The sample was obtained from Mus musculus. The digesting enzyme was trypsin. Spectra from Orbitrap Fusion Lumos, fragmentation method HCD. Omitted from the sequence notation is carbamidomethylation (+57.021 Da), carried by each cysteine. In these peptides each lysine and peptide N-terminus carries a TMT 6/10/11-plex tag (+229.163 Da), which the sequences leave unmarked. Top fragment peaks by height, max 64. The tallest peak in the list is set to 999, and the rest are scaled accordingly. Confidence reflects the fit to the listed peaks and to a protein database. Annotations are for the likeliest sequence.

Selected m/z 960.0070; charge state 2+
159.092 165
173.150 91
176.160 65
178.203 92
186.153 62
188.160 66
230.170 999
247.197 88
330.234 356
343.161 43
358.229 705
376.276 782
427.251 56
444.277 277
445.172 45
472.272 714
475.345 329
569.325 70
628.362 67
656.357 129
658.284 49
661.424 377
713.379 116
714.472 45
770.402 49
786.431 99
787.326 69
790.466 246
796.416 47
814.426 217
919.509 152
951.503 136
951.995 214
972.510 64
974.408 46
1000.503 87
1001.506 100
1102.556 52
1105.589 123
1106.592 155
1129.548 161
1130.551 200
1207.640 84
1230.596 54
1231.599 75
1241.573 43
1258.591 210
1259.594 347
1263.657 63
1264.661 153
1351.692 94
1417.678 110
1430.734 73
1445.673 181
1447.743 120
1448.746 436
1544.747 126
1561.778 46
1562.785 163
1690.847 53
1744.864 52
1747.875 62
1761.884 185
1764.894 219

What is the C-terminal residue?
Lysine [K].

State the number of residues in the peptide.
Its length is 12 residues.

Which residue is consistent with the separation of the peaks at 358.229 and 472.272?
The gap comes to 114.043. The residue that fits is asparagine (N), residue mass 114.043.

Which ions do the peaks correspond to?
y1 +K = 376.276, y2 +V = 475.345, y3 +W = 661.424, y4 +E = 790.466, y5 +E = 919.509, y6 +W = 1105.589, y8 +GT = 1263.657, y10 +PS = 1447.743, y11 +N = 1561.778, b1 +Q = 358.229, b2 +N = 472.272, b3 +P = 569.325, b4 +S = 656.357, b5 +G = 713.379, b6 +T = 814.426, b7 +W = 1000.503, b8 +E = 1129.548, b9 +E = 1258.591, y11-17 = 1544.747, b6-18 = 796.416, b9-17 = 1241.573, a1 = 330.234, a2 = 444.277, a4 = 628.362, a6 = 786.431, a7 = 972.510, a9 = 1230.596, p-17^2 = 951.503, internal PSGT = 343.161, internal WEE = 445.172, internal PSGTWE = 658.284, Imm-W = 159.092, intact tag = 230.170, b7 iso1 = 1001.506, y6 iso1 = 1106.592, b8 iso1 = 1130.551, a9 iso1 = 1231.599

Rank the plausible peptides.
QNPSGTWEEWVK - 99%

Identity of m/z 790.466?
Assignment for m/z 790.466: y4, i.e. the last 4 residues (EWVK), charge 1+.

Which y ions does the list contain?
y1, y2, y3, y4, y5, y6, y8, y10 and y11.